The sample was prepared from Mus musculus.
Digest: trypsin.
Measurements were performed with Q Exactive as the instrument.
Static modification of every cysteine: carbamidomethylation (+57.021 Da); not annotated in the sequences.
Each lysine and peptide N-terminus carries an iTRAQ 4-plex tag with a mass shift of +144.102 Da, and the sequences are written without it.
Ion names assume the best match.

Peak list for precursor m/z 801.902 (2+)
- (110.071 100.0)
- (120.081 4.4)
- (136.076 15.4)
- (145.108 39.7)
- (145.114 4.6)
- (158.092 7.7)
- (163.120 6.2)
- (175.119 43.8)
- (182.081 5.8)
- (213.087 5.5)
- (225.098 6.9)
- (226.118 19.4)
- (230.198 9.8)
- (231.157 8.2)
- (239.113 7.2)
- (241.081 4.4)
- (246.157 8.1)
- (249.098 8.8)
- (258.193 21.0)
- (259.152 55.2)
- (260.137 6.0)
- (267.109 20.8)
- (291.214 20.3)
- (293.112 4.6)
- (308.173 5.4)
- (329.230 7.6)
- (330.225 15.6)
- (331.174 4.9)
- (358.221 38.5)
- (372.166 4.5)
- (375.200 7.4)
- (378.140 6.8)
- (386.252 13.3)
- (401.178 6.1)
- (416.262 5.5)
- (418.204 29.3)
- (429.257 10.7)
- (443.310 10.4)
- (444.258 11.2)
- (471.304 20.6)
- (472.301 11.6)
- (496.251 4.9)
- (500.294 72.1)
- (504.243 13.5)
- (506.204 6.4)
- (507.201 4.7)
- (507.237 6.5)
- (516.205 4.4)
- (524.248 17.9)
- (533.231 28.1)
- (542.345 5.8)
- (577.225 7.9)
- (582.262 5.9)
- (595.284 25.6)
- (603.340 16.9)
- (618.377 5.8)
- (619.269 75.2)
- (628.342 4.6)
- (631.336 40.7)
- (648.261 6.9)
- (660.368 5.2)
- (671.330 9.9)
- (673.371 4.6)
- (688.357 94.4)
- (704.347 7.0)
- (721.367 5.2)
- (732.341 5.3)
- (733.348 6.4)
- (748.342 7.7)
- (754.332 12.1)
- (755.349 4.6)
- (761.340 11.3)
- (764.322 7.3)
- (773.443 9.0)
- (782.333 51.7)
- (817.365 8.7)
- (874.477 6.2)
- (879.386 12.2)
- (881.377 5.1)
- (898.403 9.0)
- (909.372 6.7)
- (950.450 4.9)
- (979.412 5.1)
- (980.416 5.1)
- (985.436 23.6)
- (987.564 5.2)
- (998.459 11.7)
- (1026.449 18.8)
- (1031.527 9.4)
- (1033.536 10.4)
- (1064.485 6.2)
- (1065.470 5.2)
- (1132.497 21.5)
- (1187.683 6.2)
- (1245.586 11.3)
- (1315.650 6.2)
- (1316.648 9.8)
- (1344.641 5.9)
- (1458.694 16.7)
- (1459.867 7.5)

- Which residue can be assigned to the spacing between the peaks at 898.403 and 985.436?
  The match is serine (S): gap 87.033, residue mass 87.032.

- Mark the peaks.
  175.119 = y1 | 418.204 = y3 | 533.231 = y4 | 648.261 = y5 | 761.340 = y6 | 898.403 = y7 | 985.436 = y8 | 1132.497 = y9 | 1245.586 = y10 | 1344.641 = y11 | 259.152 = b1 | 358.221 = b2 | 471.304 = b3 | 618.377 = b4 | 158.092 = y1-NH3 | 401.178 = y3-NH3 | 516.205 = y4-NH3 | 372.166 = y6-H2O++ | 881.377 = y7-NH3 | 231.157 = a1 | 330.225 = a2 | 443.310 = a3 | 110.071 = imm(H) | 120.081 = imm(F) | 145.108 = whole tag

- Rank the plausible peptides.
  1) NVLFSHLDDNER, very strong

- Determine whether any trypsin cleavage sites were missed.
  No missed sites.

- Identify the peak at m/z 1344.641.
  You are looking at y11 at m/z 1344.641, which corresponds to the last 11 residues (VLFSHLDDNER), charge 1+.

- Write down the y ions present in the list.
  y1, y3, y4, y5, y6, y7, y8, y9, y10 and y11.